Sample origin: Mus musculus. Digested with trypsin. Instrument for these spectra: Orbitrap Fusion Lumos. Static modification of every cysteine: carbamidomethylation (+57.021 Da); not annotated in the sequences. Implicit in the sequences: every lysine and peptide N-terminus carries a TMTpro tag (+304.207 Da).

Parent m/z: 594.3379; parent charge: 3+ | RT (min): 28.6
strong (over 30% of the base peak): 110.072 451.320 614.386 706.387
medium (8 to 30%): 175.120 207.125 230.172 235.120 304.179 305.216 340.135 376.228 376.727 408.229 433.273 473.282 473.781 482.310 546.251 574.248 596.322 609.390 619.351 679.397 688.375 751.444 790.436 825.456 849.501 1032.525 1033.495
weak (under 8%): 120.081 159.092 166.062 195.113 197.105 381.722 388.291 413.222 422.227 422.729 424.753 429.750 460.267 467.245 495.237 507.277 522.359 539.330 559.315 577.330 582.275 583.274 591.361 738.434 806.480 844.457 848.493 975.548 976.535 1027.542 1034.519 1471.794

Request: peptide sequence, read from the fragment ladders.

The precursor at m/z 594.3379, charge 3+, has a neutral mass of 1779.992 Da.

y series, read from the C-terminus, beginning at water plus a proton (19.018):
y1 451.320: +432.302 = K(+304.21)
y2 522.359: +71.039 = A
y3 609.390: +87.031 = S
y4 738.434: +129.044 = E
y5 825.456: +87.022 = S
Difference between MH+ and the last y ion: 955.54 = a gap, left open

b ladder as read from the N-terminus, with a proton (1.007) as the base:
b1 433.273: +432.266 = Q with the terminal +304.21
b2 619.351: +186.078 = W
b3 706.387: +87.036 = S

From b 706.387, y 825.456 and the neutral mass: 250.16 = a gap, left open

What the steps support is QWS<250.16>SESAK; they leave the rest open.

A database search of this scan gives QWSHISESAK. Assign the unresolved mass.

- HI: calculated 250.143, observed 250.16
Whole peptide: calculated 1779.976 Da, measured 1779.992.

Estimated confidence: very strong
Explained peaks: H immonium at 110.072, W immonium at 159.092, whole tag at 305.216, b4-18^2+ at 413.222, b4^2+ at 422.227, b1 at 433.273, y1 at 451.320, y2 at 522.359, a2 at 591.361, y3 at 609.390, b2 at 619.351, b3-18 at 688.375, b3 at 706.387, y4 at 738.434, y5 at 825.456